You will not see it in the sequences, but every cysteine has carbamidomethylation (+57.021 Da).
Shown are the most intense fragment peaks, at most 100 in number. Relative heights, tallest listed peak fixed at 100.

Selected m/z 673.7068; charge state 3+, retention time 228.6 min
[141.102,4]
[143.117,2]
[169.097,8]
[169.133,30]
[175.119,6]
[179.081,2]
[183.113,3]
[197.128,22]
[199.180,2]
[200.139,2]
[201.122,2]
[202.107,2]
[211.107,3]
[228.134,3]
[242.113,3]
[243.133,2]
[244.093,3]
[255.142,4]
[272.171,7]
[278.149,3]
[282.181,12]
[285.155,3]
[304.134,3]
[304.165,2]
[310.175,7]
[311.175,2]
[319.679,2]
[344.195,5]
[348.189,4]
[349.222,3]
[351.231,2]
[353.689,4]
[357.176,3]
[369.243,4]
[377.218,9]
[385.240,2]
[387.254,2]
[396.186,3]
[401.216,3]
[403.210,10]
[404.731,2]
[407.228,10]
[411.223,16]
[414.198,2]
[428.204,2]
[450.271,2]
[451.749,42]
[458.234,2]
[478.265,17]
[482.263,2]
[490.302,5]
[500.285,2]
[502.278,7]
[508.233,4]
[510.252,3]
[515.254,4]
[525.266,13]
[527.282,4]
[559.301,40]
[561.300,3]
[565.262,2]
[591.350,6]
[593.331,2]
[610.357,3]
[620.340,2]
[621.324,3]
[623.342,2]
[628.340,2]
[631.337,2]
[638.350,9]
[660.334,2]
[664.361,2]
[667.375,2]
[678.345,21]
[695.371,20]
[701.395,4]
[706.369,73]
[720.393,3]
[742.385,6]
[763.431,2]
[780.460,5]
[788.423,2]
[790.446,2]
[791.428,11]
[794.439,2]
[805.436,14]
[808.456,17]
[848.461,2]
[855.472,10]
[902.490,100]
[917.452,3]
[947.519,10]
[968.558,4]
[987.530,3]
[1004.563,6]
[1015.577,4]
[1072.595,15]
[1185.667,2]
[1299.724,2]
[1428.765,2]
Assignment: (-17.03)-QVVPALENLGLPVFGVMPR
Estimated confidence: very strong
Modifications: cyclisation to pyroglutamate on the N-terminus
Molecular formula: C94H151N23O24S
Calculated monoisotopic mass: 2018.1023 Da
Error: -1.8 ppm
Share of listed intensity explained: 72%
Backbone bonds with an ion: 16 of 18
Precursor neutral mass: 2018.099 Da
Stretches of unproven order: Q1-V2, N8-L9
Fragment annotation: 141.102 [internal-PA-CO]; 169.097 [internal-PA]; 169.133 [internal-VP-CO]; 175.119 [y1]; 183.113 [a2]; 197.128 [internal-VP]; 200.139 [internal-NL-CO]; 202.107 [y3++]; 211.107 [b2]; 228.134 [internal-NL]; 243.133 [y4-NH3++]; 244.093 [internal-EN]; 255.142 [y2-NH3]; 272.171 [y2]; 282.181 [a3]; 285.155 [internal-NLG]; 304.165 [internal-VFG]; 310.175 [b3]; 344.195 [internal-PVF]; 353.689 [y6++]; 357.176 [internal-LEN]; 401.216 [internal-PVFG]; 403.210 [y3]; 407.228 [b4]; 411.223 [internal-PALE]; 414.198 [internal-ENLG]; 450.271 [a5]; 451.749 [y8++]; 478.265 [b5]; 500.285 [internal-PVFGV]; 502.278 [y4]; 525.266 [internal-PALEN]; 559.301 [y5]; 591.350 [b6]; 638.350 [internal-PALENL]; 706.369 [y6]; 720.393 [b7]; 805.436 [y7]; 855.472 [y16++]; 902.490 [y8]; 947.519 [b9]; 1015.577 [y9]; 1072.595 [y10]; 1299.724 [y12]; 1428.765 [y13]

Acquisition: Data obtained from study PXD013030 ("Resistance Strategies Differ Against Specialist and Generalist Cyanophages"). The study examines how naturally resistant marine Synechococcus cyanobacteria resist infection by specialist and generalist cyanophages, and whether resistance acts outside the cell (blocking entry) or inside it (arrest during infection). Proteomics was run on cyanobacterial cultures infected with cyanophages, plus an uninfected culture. Sample conditions: organism: Synechococcus; treatment: cyanophage infection. The protease used was trypsin. Instrument and fragmentation method: Q Exactive, HCD.